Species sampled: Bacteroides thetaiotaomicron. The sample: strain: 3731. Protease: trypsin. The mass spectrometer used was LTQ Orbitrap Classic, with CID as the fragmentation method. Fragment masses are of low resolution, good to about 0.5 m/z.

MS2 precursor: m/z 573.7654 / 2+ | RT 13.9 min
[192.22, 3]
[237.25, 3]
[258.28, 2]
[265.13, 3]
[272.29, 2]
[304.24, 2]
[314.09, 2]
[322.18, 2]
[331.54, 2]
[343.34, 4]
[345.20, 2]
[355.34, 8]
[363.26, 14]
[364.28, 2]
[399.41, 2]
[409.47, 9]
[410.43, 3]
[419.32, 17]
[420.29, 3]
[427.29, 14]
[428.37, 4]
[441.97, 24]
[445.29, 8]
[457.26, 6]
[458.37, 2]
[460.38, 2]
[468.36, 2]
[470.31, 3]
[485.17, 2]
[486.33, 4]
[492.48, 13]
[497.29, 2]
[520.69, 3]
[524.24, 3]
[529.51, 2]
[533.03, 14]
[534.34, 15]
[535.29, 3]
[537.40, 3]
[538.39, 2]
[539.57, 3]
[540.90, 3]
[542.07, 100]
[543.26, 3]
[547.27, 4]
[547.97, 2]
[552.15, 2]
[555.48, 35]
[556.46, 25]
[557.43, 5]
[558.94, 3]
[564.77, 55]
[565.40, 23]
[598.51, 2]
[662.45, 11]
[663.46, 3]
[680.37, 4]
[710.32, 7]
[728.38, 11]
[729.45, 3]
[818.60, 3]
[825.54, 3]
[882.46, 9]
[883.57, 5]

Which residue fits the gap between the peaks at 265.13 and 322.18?
A residue mass of 57.02, that of glycine (G), matches the observed gap of 57.05.

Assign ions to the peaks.
y2: 272.29
y3: 419.32
y4: 534.34
y5: 662.45
y6: 825.54
y7: 882.46
y7²⁺: 441.97
y8²⁺: 492.48
b2: 265.13
b3: 322.18
b6: 728.38
b3-H2O: 304.24
b6-H2O: 710.32
a2: 237.25
a4: 457.26
precursor-H2O²⁺: 564.77
y3 iso1: 420.29
y4 iso1: 535.29
y5 iso1: 663.46
b6 iso1: 729.45
y7 iso1: 883.57

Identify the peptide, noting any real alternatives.
1. YTGYKDM[+15.9949]PR 99%

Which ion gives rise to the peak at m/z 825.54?
m/z 825.54 represents y6, namely the last 6 residues (YKDMPR), charge 1+.

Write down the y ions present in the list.
y2, y3, y4, y5, y6, y7 and y8.

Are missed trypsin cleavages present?
After K5; 1 in total.